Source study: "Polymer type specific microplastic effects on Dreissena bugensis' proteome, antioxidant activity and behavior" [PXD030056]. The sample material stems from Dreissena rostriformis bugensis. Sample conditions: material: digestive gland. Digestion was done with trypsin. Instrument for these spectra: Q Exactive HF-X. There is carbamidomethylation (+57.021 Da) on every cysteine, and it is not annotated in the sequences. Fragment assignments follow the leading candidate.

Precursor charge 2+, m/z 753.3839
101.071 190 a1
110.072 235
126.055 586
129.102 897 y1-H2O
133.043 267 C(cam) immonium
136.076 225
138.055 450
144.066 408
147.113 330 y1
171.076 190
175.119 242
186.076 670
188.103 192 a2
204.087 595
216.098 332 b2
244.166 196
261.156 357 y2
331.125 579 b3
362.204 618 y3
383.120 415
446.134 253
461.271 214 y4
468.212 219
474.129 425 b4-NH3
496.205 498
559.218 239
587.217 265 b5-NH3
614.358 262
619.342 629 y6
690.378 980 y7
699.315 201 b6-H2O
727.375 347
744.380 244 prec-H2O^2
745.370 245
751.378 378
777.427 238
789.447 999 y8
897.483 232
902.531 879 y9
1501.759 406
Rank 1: QSDCIIVAGTVTNK
How sure: confident, 99%
Precursor error: -1.5 ppm | Cleavages seen: 10 of 13 | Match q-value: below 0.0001 | Protein match: NADH:ubiquinone oxidoreductase-like 20kDa subunit domain-containing protein (DPMN_107042, A0A9D4QJC8) | Protein positions: 134-147 | Order not fixed by the main ion series: Q1-S2, C4-I5, G9-T10